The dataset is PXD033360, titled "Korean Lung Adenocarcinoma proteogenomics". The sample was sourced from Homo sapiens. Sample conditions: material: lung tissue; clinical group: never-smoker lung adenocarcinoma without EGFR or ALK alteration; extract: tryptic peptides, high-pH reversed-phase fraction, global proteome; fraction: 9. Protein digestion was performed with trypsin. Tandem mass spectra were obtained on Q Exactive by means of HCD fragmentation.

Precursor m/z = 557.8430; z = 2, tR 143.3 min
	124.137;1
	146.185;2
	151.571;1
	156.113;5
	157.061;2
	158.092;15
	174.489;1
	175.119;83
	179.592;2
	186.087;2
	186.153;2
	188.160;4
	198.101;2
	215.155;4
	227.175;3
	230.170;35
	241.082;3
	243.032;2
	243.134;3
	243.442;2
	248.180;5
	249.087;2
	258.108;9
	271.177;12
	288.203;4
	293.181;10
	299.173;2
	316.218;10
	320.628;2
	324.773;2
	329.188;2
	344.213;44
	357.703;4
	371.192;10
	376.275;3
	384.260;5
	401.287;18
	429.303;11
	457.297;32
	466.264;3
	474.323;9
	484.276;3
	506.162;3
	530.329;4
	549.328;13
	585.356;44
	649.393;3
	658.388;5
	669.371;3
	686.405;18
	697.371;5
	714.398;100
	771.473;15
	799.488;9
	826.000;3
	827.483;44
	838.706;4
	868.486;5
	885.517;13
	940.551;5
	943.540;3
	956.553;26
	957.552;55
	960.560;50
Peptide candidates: {"(+229.16)-NIQELLR": 0.85, "(+229.16)-NIQELIR": 0.10}
I/L variants: identical fragment masses.
Formula: C46[13C]4H88N13[15N]O14
Calculated monoisotopic mass: 1113.6709 Da
Share of listed intensity explained: 69%
Bond coverage: 6 of 6
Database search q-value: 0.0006
Observed mass: 1113.671 Da
Ion assignments, assuming the first:
m/z 158.092: y_1-NH3
m/z 175.119: y_1
m/z 227.175: internal LL
m/z 230.170: cleaved tag
m/z 243.134: internal EL
m/z 258.108: internal QE
m/z 271.177: y_2-NH3
m/z 288.203: y_2
m/z 316.218: a_1
m/z 344.213: b_1
m/z 371.192: internal IQE
m/z 384.260: y_3-NH3
m/z 401.287: y_3
m/z 429.303: a_2
m/z 457.297: b_2
m/z 484.276: internal IQEL
m/z 530.329: y_4
m/z 549.328: p-NH3 2+
m/z 585.356: b_3
m/z 658.388: y_5
m/z 686.405: a_4
m/z 697.371: b_4-NH3
m/z 714.398: b_4
m/z 771.473: y_6
m/z 799.488: a_5
m/z 827.483: b_5